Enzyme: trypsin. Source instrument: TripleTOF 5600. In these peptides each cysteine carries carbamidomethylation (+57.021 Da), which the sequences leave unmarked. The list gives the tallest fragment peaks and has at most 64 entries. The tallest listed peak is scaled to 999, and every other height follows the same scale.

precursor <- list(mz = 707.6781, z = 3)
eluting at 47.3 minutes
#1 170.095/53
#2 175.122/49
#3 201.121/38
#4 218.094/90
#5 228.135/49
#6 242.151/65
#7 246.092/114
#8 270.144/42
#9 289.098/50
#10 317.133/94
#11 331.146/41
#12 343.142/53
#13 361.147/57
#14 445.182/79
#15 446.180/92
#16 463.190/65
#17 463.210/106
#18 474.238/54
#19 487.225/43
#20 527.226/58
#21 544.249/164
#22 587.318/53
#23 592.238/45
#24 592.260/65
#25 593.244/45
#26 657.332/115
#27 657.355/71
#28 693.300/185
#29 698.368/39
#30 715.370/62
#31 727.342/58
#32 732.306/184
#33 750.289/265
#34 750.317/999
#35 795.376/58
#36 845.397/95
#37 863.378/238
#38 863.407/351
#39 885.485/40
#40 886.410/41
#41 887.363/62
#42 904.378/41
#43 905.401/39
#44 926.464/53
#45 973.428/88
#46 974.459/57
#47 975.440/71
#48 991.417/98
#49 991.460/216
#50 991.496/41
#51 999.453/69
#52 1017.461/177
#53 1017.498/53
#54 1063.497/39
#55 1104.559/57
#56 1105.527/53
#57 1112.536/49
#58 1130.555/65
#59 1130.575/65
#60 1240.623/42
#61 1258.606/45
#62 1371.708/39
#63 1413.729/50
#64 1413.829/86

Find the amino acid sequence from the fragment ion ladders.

At charge 3+, a precursor m/z of 707.6781 gives a neutral mass of 2120.012 Da.

y series, C-terminal end first, starting from the mass of water plus a proton (19.018):
y1 175.122: +156.104 = R
y3 463.210: +288.088 = a gap (could be C(+57.02) + Q, in either order)
y4 592.260: +129.050 = E
y5 693.300: +101.040 = T
y6 750.317: +57.017 = G
y7 863.407: +113.090 = L/I
y8 991.460: +128.053 = Q
y9 1104.559: +113.099 = L/I
Step from the last y ion to MH+: 1016.46 = a gap (residues unknown)

The b ions, taken from the N-terminus, build up from a proton (1.007):
b2 246.092: +245.085 = a gap (could be M + N, in either order)
b3 317.133: +71.041 = A
b4 445.182: +128.049 = Q
b5 544.249: +99.067 = V
b6 657.332: +113.083 = L/I
b? 1017.498: +360.166 = a gap (residues unknown)
b? 1130.575: +113.077 = L/I
b? 1371.708: +241.133 = a gap (could be L/I + Q, in either order)

Combined: [245.085]AQVL[360.166]LQLGTE[288.088]R. These steps give only the mass of each gap. Read L as L or I.

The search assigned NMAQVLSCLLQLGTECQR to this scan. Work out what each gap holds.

245.085 Da is NM, whose residues add up to 245.083.
360.166 Da is SC(cam)L, whose residues add up to 360.147.
288.088 Da is C(cam)Q, whose residues add up to 288.089.
The peptide's calculated mass is 2120.018 Da.

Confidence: confident
Fragment ions: 175.122 (y1), 463.210 (y3), 592.260 (y4), 693.300 (y5), 750.317 (y6), 863.407 (y7), 991.460 (y8), 1104.559 (y9), 246.092 (b2), 317.133 (b3), 445.182 (b4), 544.249 (b5), 657.332 (b6), 1017.498 (b9), 1130.575 (b10), 1258.606 (b11), 1371.708 (b12), 446.180 (y3-NH3), 732.306 (y6-H2O), 845.397 (y7-H2O), 487.225 (y8-H2O(2+)), 527.226 (b5-NH3), 727.342 (b7-NH3), 887.363 (b8-NH3), 1240.623 (b11-H2O), 218.094 (a2), 228.135 (int(QV)), 242.151 (int(LQ)), 289.098 (int(CQ)), 331.146 (int(MAQ)), 474.238 (int(LSCL))